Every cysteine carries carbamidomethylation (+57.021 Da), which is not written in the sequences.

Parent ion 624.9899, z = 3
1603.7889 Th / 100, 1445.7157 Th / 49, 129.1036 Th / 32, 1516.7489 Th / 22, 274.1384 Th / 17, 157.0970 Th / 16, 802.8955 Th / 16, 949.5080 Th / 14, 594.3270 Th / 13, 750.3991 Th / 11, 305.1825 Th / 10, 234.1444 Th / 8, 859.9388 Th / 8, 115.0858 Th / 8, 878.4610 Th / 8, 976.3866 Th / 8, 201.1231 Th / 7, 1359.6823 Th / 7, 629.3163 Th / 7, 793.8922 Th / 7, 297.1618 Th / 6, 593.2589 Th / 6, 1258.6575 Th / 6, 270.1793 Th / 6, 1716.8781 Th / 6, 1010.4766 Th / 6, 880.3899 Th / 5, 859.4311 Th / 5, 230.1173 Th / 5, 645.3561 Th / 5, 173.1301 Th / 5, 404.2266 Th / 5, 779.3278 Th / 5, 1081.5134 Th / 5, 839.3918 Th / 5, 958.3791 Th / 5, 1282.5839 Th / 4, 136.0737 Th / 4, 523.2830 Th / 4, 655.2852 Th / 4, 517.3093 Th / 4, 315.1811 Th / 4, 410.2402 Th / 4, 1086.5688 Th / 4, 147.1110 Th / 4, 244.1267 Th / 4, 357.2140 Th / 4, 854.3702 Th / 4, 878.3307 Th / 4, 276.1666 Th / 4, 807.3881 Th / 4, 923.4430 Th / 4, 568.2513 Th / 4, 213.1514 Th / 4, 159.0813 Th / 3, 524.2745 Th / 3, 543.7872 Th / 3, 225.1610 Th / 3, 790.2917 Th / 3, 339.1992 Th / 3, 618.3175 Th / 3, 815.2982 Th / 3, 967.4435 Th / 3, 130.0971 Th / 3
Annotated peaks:
147.11	y1+ +K
234.14	y2+ +S
305.18	y3+ +A
523.28	y5+ +FA
594.33	y6+ +A
878.46	y9+ +QGV
949.51	y10+ +A
1086.57	y11+ +H
543.79	y11++
629.32	y13++ +GN
1445.72	y15+ +ST
1516.75	y16+ +A
1603.79	y17+ +S
1716.88	y18+ +I
157.10	b2+ +GV
270.18	b3+ +I
357.21	b4+ +S
793.89	y17-NH3++
339.20	b4-H2O+
410.24	b5-H2O+
129.10	a2+
173.13	int IS-CO
201.12	int IS
Proposed sequence: GVISASTGNHAQGVAFAASK
Reliability: 0.99
PTMs: none | Theoretical neutral mass: 1871.9490 Da | Mass error: -0.6 ppm | Intensity explained: 60% | Cleavages seen: 13 of 19 | Measured neutral mass: 1871.948 Da

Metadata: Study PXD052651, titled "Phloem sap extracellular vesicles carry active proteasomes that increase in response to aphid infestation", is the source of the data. Sample from Cucumis melo var. momordica. Sample conditions: material: phloem sap extracellular vesicles. Digested with trypsin. MS/MS acquired on TripleTOF 5600.